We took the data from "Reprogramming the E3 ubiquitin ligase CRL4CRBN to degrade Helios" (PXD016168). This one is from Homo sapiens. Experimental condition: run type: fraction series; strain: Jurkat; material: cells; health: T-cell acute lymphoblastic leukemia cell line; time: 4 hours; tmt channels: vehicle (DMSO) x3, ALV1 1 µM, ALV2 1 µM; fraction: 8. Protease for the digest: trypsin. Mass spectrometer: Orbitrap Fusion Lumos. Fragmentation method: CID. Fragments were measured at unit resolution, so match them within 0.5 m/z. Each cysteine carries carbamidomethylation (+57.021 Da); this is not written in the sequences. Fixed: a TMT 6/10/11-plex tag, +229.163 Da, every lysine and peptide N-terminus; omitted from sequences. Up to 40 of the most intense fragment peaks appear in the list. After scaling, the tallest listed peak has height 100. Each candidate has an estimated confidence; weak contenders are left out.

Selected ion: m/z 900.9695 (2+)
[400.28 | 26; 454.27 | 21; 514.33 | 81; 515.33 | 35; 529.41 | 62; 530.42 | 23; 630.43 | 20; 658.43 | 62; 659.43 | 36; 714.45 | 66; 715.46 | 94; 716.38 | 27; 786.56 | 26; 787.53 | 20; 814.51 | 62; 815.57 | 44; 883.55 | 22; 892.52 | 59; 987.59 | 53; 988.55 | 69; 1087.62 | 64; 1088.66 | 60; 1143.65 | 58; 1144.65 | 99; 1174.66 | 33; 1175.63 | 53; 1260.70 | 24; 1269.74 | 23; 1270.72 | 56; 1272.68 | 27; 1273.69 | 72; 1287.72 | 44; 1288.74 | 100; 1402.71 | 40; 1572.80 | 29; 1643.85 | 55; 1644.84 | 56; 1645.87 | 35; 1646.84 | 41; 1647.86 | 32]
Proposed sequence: GLEEGVSGESLPGAGGR
Certainty: 99%
Next best: none close
Modified residues: only the fixed ones | Precursor mass error: +1.6 ppm | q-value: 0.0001 | Protein match: Codanin-1 (CDAN1, Q8IWY9) | Taxon: Homo sapiens | Precursor neutral mass: 1799.924 Da
Annotation:
[400.28 | 26 b2 or y5-NH3; 454.27 | 21 ?; 514.33 | 81 y6; 515.33 | 35 y6 isotope; 529.41 | 62 b3; 530.42 | 23 b3 isotope; 630.43 | 20 a4; 658.43 | 62 b4; 659.43 | 36 ?; 714.45 | 66 y8; 715.46 | 94 b5; 716.38 | 27 b5 isotope; 786.56 | 26 a6; 787.53 | 20 ?; 814.51 | 62 b6; 815.57 | 44 ?; 883.55 | 22 b7-H2O; 892.52 | 59 ?; 987.59 | 53 y11; 988.55 | 69 ?; 1087.62 | 64 b9; 1088.66 | 60 ?; 1143.65 | 58 y13; 1144.65 | 99 ?; 1174.66 | 33 b10; 1175.63 | 53 ?; 1260.70 | 24 ?; 1269.74 | 23 b11-H2O; 1270.72 | 56 ?; 1272.68 | 27 y14; 1273.69 | 72 ?; 1287.72 | 44 b11; 1288.74 | 100 ?; 1402.71 | 40 ?; 1572.80 | 29 ?; 1643.85 | 55 ?; 1644.84 | 56 ?; 1645.87 | 35 ?; 1646.84 | 41 ?; 1647.86 | 32 ?]